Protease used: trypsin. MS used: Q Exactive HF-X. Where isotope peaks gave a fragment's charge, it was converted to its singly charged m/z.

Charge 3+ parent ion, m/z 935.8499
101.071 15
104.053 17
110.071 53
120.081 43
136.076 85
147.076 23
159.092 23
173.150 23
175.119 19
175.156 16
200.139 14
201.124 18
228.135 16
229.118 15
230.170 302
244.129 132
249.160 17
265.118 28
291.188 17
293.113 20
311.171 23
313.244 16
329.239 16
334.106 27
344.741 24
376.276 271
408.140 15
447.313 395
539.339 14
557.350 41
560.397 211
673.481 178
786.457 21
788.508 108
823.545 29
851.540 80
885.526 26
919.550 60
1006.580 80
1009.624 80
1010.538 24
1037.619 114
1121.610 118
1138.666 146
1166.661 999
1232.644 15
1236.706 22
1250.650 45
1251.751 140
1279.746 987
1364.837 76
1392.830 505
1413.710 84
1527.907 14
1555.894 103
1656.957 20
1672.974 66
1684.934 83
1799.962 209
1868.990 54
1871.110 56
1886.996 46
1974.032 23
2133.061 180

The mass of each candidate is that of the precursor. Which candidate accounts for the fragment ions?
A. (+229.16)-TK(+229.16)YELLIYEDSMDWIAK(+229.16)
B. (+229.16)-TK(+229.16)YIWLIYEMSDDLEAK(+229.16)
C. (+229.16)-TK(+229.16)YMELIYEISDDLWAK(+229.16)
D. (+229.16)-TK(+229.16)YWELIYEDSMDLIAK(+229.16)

D - (+229.16)-TK(+229.16)YWELIYEDSMDLIAK(+229.16). The b and y ion matches total 5 for A, 4 for B, 4 for C and 21 for D.

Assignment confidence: 99%
What each peak is:
b5 1166.661
b6 1279.746
b7 1392.830
y2 447.313
whole tag 230.170
y1 376.276
y3 560.397
b10 1799.962
b13 2133.061
y4 673.481
a5 1138.666
a6 1251.751
y8 1121.610
b4 1037.619
y5 788.508
b8 1555.894
imm(Y) 136.076
y10 1413.710
b9 1684.934
a4 1009.624
y7 1006.580
b3 851.540
a7 1364.837
y6 919.550
b11-H2O 1868.990
b11 1886.996
y9 1250.650
a3 823.545
internal YE-CO 265.118
internal DSM 334.106
b2++ 344.741
imm(W) 159.092
internal YE 293.113
internal DL-CO 201.124
imm(M) 104.053
internal DL 229.118
y9-H2O 1232.644
internal YED 408.140
a8 1527.907